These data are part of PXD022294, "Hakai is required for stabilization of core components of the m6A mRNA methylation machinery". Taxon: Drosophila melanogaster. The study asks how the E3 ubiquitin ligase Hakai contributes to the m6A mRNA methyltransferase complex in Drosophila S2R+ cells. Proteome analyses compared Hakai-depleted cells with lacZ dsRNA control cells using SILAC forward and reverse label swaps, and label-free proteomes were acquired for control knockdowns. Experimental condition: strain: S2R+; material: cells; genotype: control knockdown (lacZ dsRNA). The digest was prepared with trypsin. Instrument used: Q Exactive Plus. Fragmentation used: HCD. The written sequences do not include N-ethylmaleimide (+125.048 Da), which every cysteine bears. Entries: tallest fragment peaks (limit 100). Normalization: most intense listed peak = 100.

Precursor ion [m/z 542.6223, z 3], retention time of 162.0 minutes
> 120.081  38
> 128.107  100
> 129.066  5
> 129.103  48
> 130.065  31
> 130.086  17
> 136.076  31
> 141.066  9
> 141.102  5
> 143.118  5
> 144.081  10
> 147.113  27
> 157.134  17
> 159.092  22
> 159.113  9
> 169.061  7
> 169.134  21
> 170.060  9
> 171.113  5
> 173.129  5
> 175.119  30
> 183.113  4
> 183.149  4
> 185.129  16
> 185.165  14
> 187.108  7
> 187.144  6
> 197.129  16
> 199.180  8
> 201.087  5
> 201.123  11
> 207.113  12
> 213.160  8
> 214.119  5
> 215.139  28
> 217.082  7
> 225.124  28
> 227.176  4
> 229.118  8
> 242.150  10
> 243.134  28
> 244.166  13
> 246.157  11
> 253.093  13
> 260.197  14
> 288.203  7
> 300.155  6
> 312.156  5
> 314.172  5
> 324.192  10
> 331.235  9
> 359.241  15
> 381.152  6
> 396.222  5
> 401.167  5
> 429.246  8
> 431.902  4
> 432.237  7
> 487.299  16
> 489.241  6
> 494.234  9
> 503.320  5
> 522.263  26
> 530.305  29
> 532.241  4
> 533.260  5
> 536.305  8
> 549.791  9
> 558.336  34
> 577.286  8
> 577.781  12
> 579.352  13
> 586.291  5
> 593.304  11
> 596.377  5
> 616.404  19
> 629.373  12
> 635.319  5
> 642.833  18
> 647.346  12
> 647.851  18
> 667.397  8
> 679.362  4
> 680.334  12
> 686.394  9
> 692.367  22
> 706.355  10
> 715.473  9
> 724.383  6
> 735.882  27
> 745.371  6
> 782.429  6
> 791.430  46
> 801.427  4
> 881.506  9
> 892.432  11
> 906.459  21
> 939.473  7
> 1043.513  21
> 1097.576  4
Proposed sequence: [Acetyl]-LSVLQHDPDTFALK (80%)
Precursor neutral mass: 1624.845 Da
Peak identities: 147.113 is y(1), 260.197 is y(2), 331.235 is y(3), 579.352 is y(5), 791.430 is y(7), 396.222 is y(7)^2+, 906.459 is y(8), 1043.513 is y(9), 522.263 is y(9)^2+, 586.291 is y(10)^2+, 642.833 is y(11)^2+, 692.367 is y(12)^2+, 735.882 is y(13)^2+, 243.134 is b(2), 129.103 is y(1)-H2O, 130.086 is y(1)-NH3, 577.286 is y(10)-H2O^2+, 577.781 is y(10)-NH3^2+, 225.124 is b(2)-H2O, 324.192 is b(3)-H2O, 128.107 is a(1), 215.139 is a(2), 381.152 is int QHD, 494.234 is int LQHD, 532.241 is int PDTFA, 120.081 is immonium F